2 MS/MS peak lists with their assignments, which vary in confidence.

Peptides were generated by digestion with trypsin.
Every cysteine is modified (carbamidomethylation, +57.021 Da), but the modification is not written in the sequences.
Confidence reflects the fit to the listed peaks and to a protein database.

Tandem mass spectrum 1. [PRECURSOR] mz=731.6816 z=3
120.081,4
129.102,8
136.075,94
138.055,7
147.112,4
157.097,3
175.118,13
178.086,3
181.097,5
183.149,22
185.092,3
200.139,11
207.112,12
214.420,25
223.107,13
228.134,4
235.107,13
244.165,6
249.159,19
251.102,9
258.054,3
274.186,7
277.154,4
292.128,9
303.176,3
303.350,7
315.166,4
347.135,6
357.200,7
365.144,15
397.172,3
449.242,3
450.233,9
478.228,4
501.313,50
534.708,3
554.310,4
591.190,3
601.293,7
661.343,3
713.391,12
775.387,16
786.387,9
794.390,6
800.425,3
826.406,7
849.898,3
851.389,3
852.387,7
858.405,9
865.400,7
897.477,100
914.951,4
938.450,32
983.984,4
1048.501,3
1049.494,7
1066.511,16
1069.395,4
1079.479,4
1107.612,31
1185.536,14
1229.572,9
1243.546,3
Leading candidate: YSNIEMNSM(ox)PLPSPDPTKR [50%]; or YSNIEM(ox)NSMPLPSPDPTKR [50%]
Peak assignments, assuming the first: 897.477 [y8] | 136.075 [imm(Y)] | 501.313 [y4] | 1107.612 [y10] | 365.144 [b3] | 175.118 [y1] | 223.107 [a2] | 713.391 [y6] | 200.139 [NI-CO internal] | 251.102 [b2] | 450.233 [a4] | 858.405 [y15^2] | 357.200 [y6^2] | 826.406 [y15-CH4SO^2] | 347.135 [b3-H2O] | 228.134 [NI internal] | 478.228 [b4] | 914.951 [y16^2] | 315.166 [SNI internal] | 554.310 [y10^2] | 1069.395 [b9-NH3] | 185.092 [PS internal] | 397.172 [PSPD internal] | 849.898 [y15-NH3^2] | 157.097 [PS-CO internal] | 449.242 [y8^2] | 800.425 [y7]

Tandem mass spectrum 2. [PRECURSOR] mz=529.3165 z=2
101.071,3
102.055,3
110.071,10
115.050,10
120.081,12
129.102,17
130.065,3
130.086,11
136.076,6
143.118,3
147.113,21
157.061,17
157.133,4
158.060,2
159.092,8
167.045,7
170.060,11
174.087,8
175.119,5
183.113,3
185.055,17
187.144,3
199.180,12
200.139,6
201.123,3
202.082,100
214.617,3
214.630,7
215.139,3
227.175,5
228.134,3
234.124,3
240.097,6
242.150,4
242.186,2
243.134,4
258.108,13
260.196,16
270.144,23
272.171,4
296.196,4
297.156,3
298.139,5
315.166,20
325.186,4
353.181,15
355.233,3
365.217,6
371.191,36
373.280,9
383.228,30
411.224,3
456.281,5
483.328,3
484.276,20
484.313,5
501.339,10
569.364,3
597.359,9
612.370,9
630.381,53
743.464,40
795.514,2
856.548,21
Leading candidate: SNLIEQLIK [50%]; or SNLLEQLIK [50%]
Peak assignments, assuming the first: 202.082 [b2] | 630.381 [y5] | 743.464 [y6] | 371.191 [IEQ internal] | 147.113 [y1] | 856.548 [y7] | 315.166 [b3] | 484.276 [LIEQ internal] | 185.055 [b2-NH3] | 129.102 [y1-H2O] | 260.196 [y2] | 353.181 [IEQ-H2O internal] | 258.108 [EQ internal] | 199.180 [LI-CO internal] | 130.086 [y1-NH3] | 501.339 [y4] | 373.280 [y3] | 612.370 [y5-H2O] | 174.087 [a2] | 240.097 [EQ-H2O internal] | 200.139 [NL-CO internal] | 227.175 [LI internal] | 298.139 [b3-NH3] | 484.313 [y4-NH3] | 242.150 [QL internal] | 243.134 [IE internal] | 355.233 [QLI internal] | 215.139 [IE-CO internal] | 297.156 [b3-H2O] | 101.071 [imm(Q)] | 411.224 [b4-NH3] | 483.328 [y4-H2O] | 102.055 [imm(E)] | 228.134 [NL internal] | 242.186 [y2-H2O]